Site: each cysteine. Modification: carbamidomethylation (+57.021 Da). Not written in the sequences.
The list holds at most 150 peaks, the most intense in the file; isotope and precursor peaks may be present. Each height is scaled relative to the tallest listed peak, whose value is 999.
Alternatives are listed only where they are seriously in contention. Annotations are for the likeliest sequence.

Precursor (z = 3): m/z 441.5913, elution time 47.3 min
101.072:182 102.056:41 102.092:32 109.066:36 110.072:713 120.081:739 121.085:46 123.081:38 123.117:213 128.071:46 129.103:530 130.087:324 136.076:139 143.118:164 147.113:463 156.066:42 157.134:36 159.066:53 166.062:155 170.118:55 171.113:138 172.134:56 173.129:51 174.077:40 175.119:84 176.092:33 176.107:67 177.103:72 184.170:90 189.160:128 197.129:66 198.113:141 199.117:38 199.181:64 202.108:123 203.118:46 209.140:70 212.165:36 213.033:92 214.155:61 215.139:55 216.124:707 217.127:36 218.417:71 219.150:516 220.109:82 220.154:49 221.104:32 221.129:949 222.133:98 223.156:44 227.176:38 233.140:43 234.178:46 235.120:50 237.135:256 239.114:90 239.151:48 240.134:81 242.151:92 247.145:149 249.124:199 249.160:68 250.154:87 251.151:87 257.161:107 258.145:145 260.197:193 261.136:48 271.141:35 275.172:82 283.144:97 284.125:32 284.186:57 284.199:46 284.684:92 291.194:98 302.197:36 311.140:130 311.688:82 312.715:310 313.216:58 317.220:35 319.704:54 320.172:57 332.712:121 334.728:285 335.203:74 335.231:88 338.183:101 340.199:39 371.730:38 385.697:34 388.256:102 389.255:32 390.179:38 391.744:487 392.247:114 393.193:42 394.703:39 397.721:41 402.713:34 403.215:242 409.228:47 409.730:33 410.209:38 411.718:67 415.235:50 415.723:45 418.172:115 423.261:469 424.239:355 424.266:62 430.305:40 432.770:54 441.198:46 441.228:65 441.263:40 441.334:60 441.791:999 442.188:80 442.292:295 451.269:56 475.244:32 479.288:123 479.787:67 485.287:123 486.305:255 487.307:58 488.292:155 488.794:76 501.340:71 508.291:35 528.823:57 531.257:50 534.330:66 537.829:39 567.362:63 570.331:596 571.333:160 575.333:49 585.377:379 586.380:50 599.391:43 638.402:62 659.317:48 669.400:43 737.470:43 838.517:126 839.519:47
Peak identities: 147.113: y1+; 275.172: y2+; 388.256: y3+; 501.340: y4+; 638.402: y5+; 319.704: y5++; 737.470: y6+; 838.517: y7+; 488.292: y8++; 537.829: y9++; 249.124: b2+; 411.718: b7++; 129.103: y1-H2O+; 130.087: y1-NH3+; 257.161: y2-H2O+; 258.145: y2-NH3+; 479.288: y8-H2O++; 528.823: y9-H2O++; 402.713: b7-H2O++; 221.129: a2+; 320.172: internal VHT-H2O; 338.183: internal VHT; 451.269: internal TVHL; 475.244: internal HTVH; 101.072: immonium Q; 110.072: immonium H; 120.081: immonium F; 121.085: immonium F isotope; 222.133: a2+ isotope; 479.787: y8-H2O++ isotope; 488.794: y8++ isotope; 839.519: y7+ isotope
ID: TFVHTVHLLQK 99%
Formula: C62H99N17O15 | Monoisotopic mass: 1321.7507 Da | Matched intensity: 31% | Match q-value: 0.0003 | Protein match: Isoform 5 of Probable E3 ubiquitin-protein ligase HECTD4 (HECTD4, Q9Y4D8-5) | Position in protein: 237-247 | Species: Homo sapiens

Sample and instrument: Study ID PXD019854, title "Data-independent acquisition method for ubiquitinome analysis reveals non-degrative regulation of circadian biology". The biological source of the sample is Homo sapiens. Sample conditions: strain: U2OS; material: cells; treatment: MG132 (proteasome inhibitor); dose: 10 µM; time: 4 h; medium: DMEM with 10% fetal bovine serum; extract: diGly (K-ε-GG) antibody enrichment; fraction: pool P2. Enzyme used for proteolysis: trypsin. Mass spectrometer: Q Exactive. Fragmentation method: HCD.